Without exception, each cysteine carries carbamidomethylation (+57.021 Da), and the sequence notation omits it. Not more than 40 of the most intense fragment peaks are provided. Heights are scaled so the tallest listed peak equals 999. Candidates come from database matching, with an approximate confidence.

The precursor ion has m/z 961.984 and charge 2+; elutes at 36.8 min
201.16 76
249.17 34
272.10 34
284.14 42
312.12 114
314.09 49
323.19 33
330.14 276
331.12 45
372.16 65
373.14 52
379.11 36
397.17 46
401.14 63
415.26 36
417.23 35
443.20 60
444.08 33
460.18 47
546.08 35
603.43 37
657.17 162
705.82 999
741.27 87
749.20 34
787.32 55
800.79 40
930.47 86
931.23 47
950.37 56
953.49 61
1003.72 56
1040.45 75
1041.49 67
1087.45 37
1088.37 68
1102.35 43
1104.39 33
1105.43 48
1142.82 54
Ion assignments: 417.23 = y(3) +IER; 787.32 = y(6) +QIE; 950.37 = y(7) +Y; 1087.45 = y(8) +H; 657.17 = y(10) 2+ +PQ; 705.82 = y(11) 2+ +P; 741.27 = y(12) 2+ +A; 201.16 = b(2) +EA; 330.14 = b(3) +E; 443.20 = b(4) +I; 312.12 = b(3)-H2O; 415.26 = a(4)
Rank 1: EAEIAPPQHYQIEIER (99%)
Formula: C85H131N23O28
Theoretical neutral mass: 1921.9534 Da
Cleavages seen: 9 of 15
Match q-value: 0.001
Protein's organism: Bacillus subtilis
Order taken from the database: E1-A2, P7-Q8, Q11-E13, I14-R16

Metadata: In terms of species, the sample is from Bacillus subtilis subsp. subtilis NCIB 3610 = ATCC 6051 = DSM 10. Recorded for this sample: strain: NCIB 3610; material: pellicle biofilm cells; time: 32 h. Proteolytic enzyme: trypsin. The spectra were recorded with HCD fragmentation. Low-resolution MS/MS; allow 0.5 m/z on fragment masses.